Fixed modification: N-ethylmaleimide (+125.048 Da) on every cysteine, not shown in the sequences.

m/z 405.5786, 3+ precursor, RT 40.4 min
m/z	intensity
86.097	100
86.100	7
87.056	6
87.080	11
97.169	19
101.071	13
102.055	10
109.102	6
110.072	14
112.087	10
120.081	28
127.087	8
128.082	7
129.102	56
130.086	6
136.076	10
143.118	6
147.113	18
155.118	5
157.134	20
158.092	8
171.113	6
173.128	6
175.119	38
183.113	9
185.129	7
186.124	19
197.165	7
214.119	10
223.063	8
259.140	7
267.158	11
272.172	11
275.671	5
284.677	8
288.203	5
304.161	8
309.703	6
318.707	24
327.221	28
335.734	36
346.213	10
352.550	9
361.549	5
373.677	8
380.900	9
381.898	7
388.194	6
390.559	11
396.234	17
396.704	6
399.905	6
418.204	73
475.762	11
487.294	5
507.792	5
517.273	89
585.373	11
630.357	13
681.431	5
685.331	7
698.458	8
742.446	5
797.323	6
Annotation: y1 +R 175.119, y2 +E 304.161, y3 +N 418.204, y4 +V 517.273, y4^2+ 259.140, y5 +I 630.357, b2^2+ +KK 129.102, b5 +LSQ 585.373, b6 +I 698.458, y1-NH3 158.092, b5-NH3^2+ 284.677, b6-NH3 681.431, parent-NH3^3+ 399.905, internal VN-CO 186.124, internal VN 214.119, immonium L/I 86.097, immonium N 87.056, immonium Q 101.071, immonium E 102.055, immonium R-NH3 112.087
Proposed sequence: KKLSQIVNER
Confidence: 0.99
Alternatives: none close
Chemical formula: C52H95N17O16
Monoisotopic mass: 1213.7143 Da
Precursor mass error: -0.2 ppm
Share of listed intensity explained: 52%
Cleavages seen: 6 of 9
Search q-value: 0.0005
From protein: Uncharacterized protein, isoform H (Dmel\CG7518, Q9VG05)
Location: 948-957
Protein's organism: Drosophila melanogaster
Measured neutral mass: 1213.714 Da
Order not shown by the fragments: L3-Q5

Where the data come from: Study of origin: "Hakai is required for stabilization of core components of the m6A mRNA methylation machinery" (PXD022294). The sample under study is from Drosophila melanogaster. Recorded for this sample: strain: S2R+; material: cells; genotype: control knockdown (lacZ dsRNA). Peptides were generated by digestion with trypsin. Spectra were acquired by HCD fragmentation; the instrument was Q Exactive Plus.